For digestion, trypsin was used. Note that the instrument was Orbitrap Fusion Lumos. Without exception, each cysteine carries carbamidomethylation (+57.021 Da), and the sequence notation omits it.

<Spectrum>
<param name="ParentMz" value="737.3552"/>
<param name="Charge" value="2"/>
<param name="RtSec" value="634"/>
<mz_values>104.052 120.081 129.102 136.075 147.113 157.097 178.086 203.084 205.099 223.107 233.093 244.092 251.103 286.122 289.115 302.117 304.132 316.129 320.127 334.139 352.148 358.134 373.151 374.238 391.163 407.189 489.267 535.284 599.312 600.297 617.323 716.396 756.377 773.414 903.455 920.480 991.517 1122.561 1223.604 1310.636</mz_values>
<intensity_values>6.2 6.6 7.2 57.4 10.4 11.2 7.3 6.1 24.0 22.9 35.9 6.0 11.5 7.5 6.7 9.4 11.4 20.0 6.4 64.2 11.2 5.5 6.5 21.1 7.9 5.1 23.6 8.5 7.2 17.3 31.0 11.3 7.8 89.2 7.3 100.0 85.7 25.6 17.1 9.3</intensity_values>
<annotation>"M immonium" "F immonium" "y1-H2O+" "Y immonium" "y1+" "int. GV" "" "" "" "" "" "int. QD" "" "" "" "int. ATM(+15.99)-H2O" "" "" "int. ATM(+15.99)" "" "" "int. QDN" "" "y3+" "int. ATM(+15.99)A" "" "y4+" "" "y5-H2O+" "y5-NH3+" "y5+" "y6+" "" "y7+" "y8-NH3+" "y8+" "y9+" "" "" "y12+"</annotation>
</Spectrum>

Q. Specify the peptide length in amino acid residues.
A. The peptide is 13 residues long.

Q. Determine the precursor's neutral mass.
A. Taking the proton mass 1.00728 off the m/z and then multiplying by 2 gives 1472.696 Da.

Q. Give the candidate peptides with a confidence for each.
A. YATM(+15.99)AFGVQDNLK
Estimated confidence: 0.99
Could also be: nothing close